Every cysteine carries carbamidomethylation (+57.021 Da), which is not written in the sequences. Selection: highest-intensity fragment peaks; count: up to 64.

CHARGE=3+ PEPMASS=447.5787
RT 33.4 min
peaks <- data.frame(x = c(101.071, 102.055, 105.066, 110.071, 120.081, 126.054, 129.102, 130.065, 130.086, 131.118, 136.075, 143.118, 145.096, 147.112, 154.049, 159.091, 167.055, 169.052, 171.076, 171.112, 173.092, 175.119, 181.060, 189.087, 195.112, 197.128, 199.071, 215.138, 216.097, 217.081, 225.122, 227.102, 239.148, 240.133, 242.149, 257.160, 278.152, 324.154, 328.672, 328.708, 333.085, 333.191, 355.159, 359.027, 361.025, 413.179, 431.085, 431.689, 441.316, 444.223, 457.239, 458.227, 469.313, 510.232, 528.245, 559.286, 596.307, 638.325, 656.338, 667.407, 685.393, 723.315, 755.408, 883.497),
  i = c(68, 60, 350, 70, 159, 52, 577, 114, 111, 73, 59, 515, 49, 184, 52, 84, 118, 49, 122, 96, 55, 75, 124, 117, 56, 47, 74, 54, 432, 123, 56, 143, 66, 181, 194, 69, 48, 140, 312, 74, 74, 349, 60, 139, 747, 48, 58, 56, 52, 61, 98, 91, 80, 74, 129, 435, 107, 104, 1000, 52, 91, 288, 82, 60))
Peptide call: SQLQ[+0.9840]KVPPEWK
Chance of being right: 65%
Could also be: SQ[+0.9840]LQKVPPEWK (35%)
Organism: Homo sapiens
Explained peaks (top candidate):
* 656.338 = y5
* 129.102 = y1-18
* 559.286 = y4
* 216.097 = b2
* 333.191 = y2
* 328.672 = y5(2+)
* 147.112 = y1
* 324.154 = int PPE
* 130.086 = y1-17
* 638.325 = y5-18
* 458.227 = b4
* 685.393 = b6
* 159.091 = W immonium
* 755.408 = y6
* 199.071 = b2-17
* 510.232 = int PPEW
* 101.071 = Q immonium
* 444.223 = y3-18
* 102.055 = E immonium
* 883.497 = y7
* 413.179 = int PEW

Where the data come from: The origin of the sample is Homo sapiens. Experimental condition: material: ejaculated spermatozoa. The digest was prepared with trypsin. The fragments were produced by HCD.